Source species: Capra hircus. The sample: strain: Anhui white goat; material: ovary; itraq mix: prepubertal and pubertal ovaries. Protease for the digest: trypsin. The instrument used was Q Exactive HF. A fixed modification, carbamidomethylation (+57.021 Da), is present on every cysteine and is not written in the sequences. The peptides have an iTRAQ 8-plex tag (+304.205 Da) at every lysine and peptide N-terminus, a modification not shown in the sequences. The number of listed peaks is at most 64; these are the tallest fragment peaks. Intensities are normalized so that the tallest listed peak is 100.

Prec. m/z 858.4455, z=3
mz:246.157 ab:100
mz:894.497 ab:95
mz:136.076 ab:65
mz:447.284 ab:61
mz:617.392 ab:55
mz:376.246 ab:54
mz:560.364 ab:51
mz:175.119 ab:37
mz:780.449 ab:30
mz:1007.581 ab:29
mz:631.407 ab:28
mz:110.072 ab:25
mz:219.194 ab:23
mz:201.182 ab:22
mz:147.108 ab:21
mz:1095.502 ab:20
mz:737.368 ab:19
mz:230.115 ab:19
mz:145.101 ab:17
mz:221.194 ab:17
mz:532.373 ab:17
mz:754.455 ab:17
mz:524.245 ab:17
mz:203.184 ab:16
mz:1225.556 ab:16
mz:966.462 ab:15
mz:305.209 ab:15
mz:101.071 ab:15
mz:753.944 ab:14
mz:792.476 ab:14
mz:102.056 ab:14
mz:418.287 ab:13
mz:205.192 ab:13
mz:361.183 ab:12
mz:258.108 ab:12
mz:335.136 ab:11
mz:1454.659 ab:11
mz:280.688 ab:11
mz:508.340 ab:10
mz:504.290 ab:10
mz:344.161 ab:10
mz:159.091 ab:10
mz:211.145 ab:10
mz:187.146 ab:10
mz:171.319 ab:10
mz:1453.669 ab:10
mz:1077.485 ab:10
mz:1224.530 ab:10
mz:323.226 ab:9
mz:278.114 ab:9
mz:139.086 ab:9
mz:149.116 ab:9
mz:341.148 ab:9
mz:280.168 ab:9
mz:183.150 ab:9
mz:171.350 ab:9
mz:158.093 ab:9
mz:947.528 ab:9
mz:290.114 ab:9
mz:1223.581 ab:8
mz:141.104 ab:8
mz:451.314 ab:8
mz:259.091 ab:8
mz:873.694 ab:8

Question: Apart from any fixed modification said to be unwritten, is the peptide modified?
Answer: None to report.

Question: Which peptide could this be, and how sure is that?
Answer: {"AALGYNILTQEETQNVYDAR": 0.99}

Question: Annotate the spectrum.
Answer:
- 101.07: Q immonium
- 102.06: E immonium
- 136.08: Y immonium
- 158.09: y(1)-17
- 175.12: y(1)
- 230.12: int(TQ)
- 246.16: y(2)
- 258.11: int(QE)
- 259.09: int(EE)
- 278.11: int(YN)
- 335.14: int(GYN)
- 344.16: y(3)-17
- 361.18: y(3)
- 376.25: b(1)
- 447.28: b(2)
- 524.25: y(4)
- 532.37: a(3)
- 560.36: b(3)
- 617.39: b(4)
- 737.37: y(6)
- 780.45: b(5)
- 894.50: b(6)
- 966.46: y(8)
- 1007.58: b(7)
- 1077.49: y(9)-18
- 1095.50: y(9)
- 1224.53: y(10)
- 1453.67: y(12)

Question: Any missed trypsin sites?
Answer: None.

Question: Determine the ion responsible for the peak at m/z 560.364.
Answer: Assignment for m/z 560.364: b(3), i.e. the first 3 residues (AAL), charge 1+.